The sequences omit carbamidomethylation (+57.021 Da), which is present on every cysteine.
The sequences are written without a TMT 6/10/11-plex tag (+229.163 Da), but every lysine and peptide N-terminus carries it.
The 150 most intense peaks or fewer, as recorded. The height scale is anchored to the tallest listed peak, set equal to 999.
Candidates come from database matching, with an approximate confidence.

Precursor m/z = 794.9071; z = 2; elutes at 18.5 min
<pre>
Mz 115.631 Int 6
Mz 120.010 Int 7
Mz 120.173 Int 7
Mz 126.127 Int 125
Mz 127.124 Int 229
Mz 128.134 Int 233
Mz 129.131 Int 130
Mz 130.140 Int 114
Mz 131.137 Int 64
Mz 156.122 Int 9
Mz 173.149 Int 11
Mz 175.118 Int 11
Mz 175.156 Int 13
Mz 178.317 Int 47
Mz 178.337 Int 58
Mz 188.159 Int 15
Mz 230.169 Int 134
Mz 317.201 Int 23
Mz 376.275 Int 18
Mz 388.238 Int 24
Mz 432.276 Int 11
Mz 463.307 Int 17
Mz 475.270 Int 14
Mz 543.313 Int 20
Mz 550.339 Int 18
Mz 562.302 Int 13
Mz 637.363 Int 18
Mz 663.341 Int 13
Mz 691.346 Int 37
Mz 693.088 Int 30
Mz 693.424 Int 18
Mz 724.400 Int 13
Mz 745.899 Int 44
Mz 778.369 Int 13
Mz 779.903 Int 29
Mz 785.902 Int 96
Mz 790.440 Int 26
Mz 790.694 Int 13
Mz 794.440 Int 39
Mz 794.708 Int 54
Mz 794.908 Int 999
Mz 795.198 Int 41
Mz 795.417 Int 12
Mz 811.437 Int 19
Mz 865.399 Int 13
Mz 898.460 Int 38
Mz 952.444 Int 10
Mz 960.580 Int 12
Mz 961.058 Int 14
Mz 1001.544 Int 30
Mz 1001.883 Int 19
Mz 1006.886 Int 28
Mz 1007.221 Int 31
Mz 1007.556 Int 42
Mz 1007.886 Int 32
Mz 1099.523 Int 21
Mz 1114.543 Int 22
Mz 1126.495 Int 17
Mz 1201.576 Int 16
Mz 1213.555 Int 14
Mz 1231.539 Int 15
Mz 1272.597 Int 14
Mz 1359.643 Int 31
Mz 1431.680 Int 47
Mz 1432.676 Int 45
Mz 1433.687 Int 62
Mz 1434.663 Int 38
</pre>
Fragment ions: 376.28 -> y1; 463.31 -> y2; 550.34 -> y3; 637.36 -> y4; 724.40 -> y5; 811.44 -> y6; 898.46 -> y7; 1114.54 -> y9; 1201.58 -> y10; 1272.60 -> y11; 317.20 -> b1; 388.24 -> b2; 475.27 -> b3; 562.30 -> b4; 691.35 -> b5; 778.37 -> b6; 865.40 -> b7; 952.44 -> b8; 1126.50 -> b10; 1213.56 -> b11; 785.90 -> p-H2O(2+); 794.91 -> p(2+); 230.17 -> whole tag; 126.13 -> reporter ion; 127.12 -> reporter ion; 128.13 -> reporter ion; 129.13 -> reporter ion; 130.14 -> reporter ion; 131.14 -> reporter ion
Sequence: SASSESSSSSSK (99%)
PTMs: only the fixed ones; Chemical formula: C57[13C]8H111N15[15N]2O28; Theoretical neutral mass: 1587.7994 Da; Cleavages seen: 11 of 11; Protein: Transcription initiation factor IIE subunit beta (GTF2E2, P29084); Order not fixed by the main ion series: none

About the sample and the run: Origin (species): Homo sapiens. Recorded for this sample: material: cultured cells. Protease used: trypsin. For these measurements the instrument was Orbitrap Fusion Lumos and fragmentation was done by HCD.